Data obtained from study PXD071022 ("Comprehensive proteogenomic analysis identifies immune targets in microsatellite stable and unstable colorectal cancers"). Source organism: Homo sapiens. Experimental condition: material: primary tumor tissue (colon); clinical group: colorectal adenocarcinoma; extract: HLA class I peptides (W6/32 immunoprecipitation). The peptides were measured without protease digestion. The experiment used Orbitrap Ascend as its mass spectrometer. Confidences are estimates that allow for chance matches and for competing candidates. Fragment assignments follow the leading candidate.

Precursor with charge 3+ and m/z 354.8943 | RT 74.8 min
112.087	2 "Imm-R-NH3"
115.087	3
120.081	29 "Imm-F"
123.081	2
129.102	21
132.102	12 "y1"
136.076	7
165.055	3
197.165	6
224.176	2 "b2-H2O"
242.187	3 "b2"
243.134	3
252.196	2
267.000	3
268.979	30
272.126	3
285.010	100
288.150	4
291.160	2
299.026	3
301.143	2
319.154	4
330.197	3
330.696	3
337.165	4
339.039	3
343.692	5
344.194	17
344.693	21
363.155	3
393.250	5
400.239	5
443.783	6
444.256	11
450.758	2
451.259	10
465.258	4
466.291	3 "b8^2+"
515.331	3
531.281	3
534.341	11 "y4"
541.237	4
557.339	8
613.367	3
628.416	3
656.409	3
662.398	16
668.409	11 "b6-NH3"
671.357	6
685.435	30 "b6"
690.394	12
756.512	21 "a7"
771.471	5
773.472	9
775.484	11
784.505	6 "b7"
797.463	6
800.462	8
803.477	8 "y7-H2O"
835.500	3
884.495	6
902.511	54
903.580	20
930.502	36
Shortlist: {"KLSTVRVFL": "confident"}
Modifications: none | Monoisotopic mass: 1061.6597 Da | Error: +1.3 ppm | Species: Homo sapiens | Precursor neutral mass: 1061.661 Da